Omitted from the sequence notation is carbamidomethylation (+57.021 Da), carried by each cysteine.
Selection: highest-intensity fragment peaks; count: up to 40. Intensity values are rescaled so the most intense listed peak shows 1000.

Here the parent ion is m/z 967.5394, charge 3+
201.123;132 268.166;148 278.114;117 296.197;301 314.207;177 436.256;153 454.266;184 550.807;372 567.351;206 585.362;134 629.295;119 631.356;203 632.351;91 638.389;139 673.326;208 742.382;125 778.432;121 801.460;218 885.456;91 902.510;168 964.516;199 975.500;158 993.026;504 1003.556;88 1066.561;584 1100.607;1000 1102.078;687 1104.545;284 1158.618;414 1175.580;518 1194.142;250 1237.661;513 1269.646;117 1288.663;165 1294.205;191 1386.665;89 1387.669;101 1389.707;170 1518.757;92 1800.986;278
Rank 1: ISILSALAFGGTVDRDALPTTGISALQGR
P(correct): 99%
Other possibilities: none found
Chemical formula: C127H214N36O41
Intensity explained: 69%
Backbone bonds with an ion: 15 of 28
Neutral mass: 2899.596 Da
Residues whose order the peaks leave open: I1-S2, G11-D14, R15-L18, G22-I23, S24-R29
Ion assignments: 1100.607 y11 | 1102.078 y22++ | 1066.561 y21++ | 1237.661 y25++ | 993.026 y20++ | 1158.618 y23++ | 550.807 y11++ | 296.197 b3-H2O | 1800.986 b18 | 1194.142 y24++ | 801.460 y8 | 567.351 b6-H2O | 631.356 y6 | 964.516 y19++ | 1294.205 y26++ | 314.207 b3 | 902.510 y9 | 585.362 b6 | 201.123 b2 | 778.432 y15++ | 1003.556 y10

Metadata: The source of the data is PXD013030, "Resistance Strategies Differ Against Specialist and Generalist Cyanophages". Experimental condition: organism: Synechococcus; treatment: cyanophage infection. Proteolytic enzyme: trypsin. The fragmentation method was HCD, and the measurements were made on Q Exactive.